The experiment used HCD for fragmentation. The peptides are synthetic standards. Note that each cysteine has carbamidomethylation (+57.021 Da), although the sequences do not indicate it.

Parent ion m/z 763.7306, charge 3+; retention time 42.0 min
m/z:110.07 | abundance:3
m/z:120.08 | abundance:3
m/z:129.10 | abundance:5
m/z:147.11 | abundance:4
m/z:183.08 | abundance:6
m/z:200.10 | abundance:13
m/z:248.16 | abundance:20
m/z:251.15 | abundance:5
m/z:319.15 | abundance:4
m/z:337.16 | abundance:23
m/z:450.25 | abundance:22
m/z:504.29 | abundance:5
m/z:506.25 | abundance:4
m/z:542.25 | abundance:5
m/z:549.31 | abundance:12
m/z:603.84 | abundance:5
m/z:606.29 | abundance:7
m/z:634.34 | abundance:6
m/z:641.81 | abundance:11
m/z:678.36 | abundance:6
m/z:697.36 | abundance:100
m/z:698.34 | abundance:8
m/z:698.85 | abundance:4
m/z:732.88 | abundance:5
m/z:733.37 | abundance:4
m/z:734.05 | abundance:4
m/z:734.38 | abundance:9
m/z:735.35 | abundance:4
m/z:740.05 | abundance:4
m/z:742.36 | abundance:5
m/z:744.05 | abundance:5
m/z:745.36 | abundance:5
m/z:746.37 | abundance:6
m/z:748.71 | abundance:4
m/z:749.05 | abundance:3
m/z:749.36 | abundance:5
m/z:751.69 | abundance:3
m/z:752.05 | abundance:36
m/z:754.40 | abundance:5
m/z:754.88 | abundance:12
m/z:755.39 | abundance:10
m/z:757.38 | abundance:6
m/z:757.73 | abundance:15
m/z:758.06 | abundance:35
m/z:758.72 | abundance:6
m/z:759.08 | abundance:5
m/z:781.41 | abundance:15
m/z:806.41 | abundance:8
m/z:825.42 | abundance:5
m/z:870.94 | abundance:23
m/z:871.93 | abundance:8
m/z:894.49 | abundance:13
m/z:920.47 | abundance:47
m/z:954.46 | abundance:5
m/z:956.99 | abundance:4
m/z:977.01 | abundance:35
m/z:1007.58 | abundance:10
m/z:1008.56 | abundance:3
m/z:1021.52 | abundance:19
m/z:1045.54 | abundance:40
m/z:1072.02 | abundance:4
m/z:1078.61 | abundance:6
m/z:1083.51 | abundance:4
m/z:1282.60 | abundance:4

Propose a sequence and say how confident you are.
AQHLVEFEEQALLFKEETK
ID confidence: 99%

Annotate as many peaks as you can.
H immonium (110.07), F immonium (120.08), y1-18 (129.10), y1 (147.11), b2-17 (183.08), b2 (200.10), y2 (248.16), int HL (251.15), b3-18 (319.15), b3 (337.16), b4 (450.25), y8^2 (504.29), y4 (506.25), b5 (549.31), y10^2 (603.84), b10^2 (606.29), y5 (634.34), b11^2 (641.81), b6 (678.36), y17^3 (697.36), y12^2 (732.88), y18^3 (740.05), parent-18^3 (757.73), parent-17^3 (758.06), y6 (781.41), y13^2 (806.41), y14^2 (870.94), y7 (894.49), y15^2 (920.47), b8 (954.46), b16^2 (956.99), y16^2 (977.01), y8 (1007.58), b17^2 (1021.52), y17^2 (1045.54), y9 (1078.61), b9 (1083.51), b11 (1282.60)